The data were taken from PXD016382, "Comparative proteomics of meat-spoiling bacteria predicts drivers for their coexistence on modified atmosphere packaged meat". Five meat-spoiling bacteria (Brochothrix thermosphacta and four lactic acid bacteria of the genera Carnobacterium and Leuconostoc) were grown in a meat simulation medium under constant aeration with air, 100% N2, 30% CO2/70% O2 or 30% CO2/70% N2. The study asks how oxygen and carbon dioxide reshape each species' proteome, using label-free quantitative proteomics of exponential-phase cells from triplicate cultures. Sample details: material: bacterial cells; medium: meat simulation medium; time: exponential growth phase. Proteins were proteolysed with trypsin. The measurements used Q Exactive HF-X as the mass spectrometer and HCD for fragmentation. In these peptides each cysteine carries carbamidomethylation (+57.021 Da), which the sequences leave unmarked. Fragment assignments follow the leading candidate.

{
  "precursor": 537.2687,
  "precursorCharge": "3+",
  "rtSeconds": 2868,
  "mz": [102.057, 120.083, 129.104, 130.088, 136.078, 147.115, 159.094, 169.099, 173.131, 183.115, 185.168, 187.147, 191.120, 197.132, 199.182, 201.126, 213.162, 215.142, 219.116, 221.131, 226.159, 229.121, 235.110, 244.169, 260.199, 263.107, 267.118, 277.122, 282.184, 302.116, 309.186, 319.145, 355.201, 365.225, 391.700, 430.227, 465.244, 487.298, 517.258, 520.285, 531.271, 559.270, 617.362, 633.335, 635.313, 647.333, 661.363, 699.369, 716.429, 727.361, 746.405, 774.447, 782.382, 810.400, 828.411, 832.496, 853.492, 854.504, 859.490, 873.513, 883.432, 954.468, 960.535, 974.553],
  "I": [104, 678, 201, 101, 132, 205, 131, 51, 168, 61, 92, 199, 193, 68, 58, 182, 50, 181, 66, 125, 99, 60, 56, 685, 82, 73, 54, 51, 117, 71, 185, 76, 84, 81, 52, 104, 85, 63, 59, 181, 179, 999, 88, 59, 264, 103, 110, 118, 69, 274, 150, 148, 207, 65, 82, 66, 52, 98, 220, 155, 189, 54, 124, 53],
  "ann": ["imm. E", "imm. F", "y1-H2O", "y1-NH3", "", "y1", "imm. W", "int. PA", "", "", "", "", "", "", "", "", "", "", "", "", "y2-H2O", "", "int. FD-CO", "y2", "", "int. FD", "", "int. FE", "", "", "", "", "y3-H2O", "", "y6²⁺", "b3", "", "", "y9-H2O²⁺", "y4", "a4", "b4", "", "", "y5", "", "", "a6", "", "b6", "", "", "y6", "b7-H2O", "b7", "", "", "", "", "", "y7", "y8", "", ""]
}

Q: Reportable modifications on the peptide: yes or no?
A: No modifications to list.

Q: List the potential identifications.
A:
* RWSEPATFDFEPK	0.99
Probable second peptide in the scan: ITIVELEEK (2+, m/z 537.32): b2 (215.14) | y5 (647.33) | y6 (746.41) | y7 (859.49) | y8 (960.54)